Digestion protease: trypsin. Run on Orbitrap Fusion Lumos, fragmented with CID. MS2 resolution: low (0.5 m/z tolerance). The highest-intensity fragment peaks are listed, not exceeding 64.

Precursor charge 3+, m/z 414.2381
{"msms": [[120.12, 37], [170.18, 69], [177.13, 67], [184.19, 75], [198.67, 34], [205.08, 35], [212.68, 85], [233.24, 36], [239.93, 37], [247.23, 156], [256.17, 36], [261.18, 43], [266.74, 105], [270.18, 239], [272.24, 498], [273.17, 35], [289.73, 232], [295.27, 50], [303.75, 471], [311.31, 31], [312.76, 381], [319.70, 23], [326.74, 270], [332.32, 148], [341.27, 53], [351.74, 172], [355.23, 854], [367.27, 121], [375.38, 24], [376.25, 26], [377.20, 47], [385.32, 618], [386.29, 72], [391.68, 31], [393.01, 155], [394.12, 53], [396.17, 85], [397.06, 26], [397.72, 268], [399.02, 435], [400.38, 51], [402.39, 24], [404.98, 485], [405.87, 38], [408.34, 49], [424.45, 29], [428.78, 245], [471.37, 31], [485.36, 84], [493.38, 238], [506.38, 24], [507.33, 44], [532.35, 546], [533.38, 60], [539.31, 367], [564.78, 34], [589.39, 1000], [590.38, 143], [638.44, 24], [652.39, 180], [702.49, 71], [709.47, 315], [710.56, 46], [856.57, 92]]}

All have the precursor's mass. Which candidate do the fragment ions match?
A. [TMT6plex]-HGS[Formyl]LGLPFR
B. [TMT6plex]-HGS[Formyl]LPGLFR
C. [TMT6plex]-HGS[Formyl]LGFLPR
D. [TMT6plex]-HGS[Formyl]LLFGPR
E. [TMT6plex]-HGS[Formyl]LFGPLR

C, which is [TMT6plex]-HGS[Formyl]LGFLPR.

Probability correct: 0.90
Fragment ions: immonium F at 120.12; b2²⁺ at 212.68; y4²⁺ at 266.74; b3²⁺ at 270.18; y2 at 272.24; y5²⁺ at 295.27; b4²⁺ at 326.74; y6²⁺ at 351.74; b5²⁺ at 355.23; b1 at 367.27; y3 at 385.32; y3 M+1 at 386.29; b6²⁺ or y8-H2O²⁺ at 428.78; b7²⁺ at 485.36; y4 at 532.35; y4 M+1 at 533.38; b3 at 539.31; y5 at 589.39; y5 M+1 at 590.38; b4 at 652.39; y6 at 702.49; b5 at 709.47; b5 M+1 at 710.56; b6 at 856.57